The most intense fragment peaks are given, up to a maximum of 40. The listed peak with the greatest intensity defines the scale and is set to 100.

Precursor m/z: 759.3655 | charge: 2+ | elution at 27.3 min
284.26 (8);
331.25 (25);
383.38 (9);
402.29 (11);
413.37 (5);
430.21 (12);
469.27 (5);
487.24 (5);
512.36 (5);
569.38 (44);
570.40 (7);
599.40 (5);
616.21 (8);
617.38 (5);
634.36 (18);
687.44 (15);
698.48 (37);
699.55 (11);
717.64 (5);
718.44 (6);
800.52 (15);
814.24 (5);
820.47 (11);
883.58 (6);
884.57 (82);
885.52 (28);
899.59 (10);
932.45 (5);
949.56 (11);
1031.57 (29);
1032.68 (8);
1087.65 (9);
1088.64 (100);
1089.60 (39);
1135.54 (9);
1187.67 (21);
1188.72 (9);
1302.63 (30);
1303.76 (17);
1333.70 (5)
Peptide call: SQDVGFWEGEVVR(+10)
Estimated confidence: 99%
Calculated monoisotopic mass: 1516.7186 Da
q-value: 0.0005
Organism: Mus musculus
Identified fragments: [(284.26, "y2 +VR(+10)"), (383.38, "y3 +V"), (512.36, "y4 +E"), (569.38, "y5 +G"), (698.48, "y6 +E"), (884.57, "y7 +W"), (1031.57, "y8 +F"), (1088.64, "y9 +G"), (1187.67, "y10 +V"), (1302.63, "y11 +D"), (331.25, "b3 +SQD"), (430.21, "b4 +V"), (487.24, "b5 +G"), (634.36, "b6 +F"), (820.47, "b7 +W"), (949.56, "b8 +E"), (1135.54, "b10 +GE"), (1333.70, "b12 +VV"), (413.37, "b4-NH3"), (469.27, "b5-H2O"), (616.21, "b6-H2O"), (932.45, "b8-NH3"), (402.29, "a4"), (570.40, "y5 isotope"), (699.55, "y6 isotope"), (885.52, "y7 isotope"), (1032.68, "y8 isotope"), (1089.60, "y9 isotope"), (1188.72, "y10 isotope"), (1303.76, "y11 isotope")]

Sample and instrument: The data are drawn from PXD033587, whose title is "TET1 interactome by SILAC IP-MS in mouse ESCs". The sample originates from Mus musculus. The sample: material: embryonic stem cells; silac mix: empty vector IP (light) vs Tet1 FLAG IP (heavy). The protease here was trypsin. Tandem mass spectra were obtained on LTQ Orbitrap Velos by means of CID fragmentation. Low-resolution MS/MS; allow 0.5 m/z on fragment masses.